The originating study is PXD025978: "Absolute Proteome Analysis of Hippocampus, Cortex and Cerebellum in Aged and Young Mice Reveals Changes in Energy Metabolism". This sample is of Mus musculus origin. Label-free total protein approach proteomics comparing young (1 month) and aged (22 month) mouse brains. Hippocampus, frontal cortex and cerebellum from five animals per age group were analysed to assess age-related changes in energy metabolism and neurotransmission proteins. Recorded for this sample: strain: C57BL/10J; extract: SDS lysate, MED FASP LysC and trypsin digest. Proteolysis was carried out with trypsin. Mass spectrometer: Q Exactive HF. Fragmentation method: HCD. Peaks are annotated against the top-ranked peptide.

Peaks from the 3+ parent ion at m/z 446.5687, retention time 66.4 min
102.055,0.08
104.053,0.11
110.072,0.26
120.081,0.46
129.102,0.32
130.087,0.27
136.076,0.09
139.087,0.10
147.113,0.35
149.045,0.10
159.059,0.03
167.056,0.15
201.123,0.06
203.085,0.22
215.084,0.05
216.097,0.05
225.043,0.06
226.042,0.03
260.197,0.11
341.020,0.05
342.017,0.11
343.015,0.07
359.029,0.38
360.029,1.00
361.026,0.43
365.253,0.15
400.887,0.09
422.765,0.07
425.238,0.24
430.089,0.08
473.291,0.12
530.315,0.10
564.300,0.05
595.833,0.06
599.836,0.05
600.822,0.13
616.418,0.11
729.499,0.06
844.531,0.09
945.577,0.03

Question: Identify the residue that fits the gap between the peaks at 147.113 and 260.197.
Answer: A residue mass of 113.084, that of leucine or isoleucine (L/I), matches the observed gap of 113.084.

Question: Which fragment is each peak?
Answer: 147.11 y1 | 260.20 y2 | 616.42 y5 | 729.50 y6 | 365.25 y6^2+ | 844.53 y7 | 422.77 y7^2+ | 945.58 y8 | 473.29 y8^2+ | 530.32 y9^2+ | 595.83 y10^2+ | 129.10 y1-H2O | 130.09 y1-NH3 | 215.08 b2-CH4SO | 425.24 parent-CH4SO^3+ | 104.05 imm(M)

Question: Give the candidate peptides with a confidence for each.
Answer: M[Oxidation]MNTDLSRILK (90%); alternatively MM[Oxidation]NTDLSRILK (5%)
The site of the modification is ambiguous.

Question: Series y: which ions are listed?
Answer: y1, y2, y5, y6, y7, y8, y9 and y10.

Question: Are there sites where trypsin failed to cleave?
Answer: Yes, 1: after R8.

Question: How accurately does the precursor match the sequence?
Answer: Error 0.0 ppm vs. calculated m/z 446.5687.